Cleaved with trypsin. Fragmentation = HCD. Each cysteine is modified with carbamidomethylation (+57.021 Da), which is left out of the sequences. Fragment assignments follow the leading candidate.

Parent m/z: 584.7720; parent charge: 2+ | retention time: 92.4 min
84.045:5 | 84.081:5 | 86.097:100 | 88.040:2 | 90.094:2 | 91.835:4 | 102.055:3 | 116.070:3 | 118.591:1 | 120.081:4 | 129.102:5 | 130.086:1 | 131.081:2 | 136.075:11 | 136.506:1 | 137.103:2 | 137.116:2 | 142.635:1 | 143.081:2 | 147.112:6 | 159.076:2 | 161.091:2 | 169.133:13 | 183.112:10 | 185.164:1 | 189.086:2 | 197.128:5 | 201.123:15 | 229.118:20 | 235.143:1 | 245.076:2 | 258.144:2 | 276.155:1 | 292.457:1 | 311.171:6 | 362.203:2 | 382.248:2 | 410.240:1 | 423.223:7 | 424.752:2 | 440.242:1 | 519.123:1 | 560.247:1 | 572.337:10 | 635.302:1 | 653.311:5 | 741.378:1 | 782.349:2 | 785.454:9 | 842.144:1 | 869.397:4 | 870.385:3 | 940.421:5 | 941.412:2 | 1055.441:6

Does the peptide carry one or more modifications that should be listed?
Yes, namely deamidation on Q5.

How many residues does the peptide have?
Residues: 10.

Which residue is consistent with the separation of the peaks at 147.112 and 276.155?
Observed difference: 129.043. Matching residue: glutamate (E). Residue mass: 129.043.

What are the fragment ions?
147.112 = y1, 276.155 = y2, 423.223 = y3, 653.311 = y5, 782.349 = y6, 940.421 = y8, 1055.441 = y9, 229.118 = b2, 129.102 = y1-H2O, 130.086 = y1-NH3, 258.144 = y2-H2O, 635.302 = y5-H2O, 201.123 = a2, 131.081 = int(AS-CO), 159.076 = int(AS), 84.045 = immonium E-H2O, 84.081 = immonium K-NH3, 86.097 = immonium L/I, 88.040 = immonium D, 102.055 = immonium E, 120.081 = immonium F

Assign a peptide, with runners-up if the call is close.
IDASQ(+0.98)TEFEK
ID confidence: confident

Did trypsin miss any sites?
Count: 0.

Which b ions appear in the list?
b2.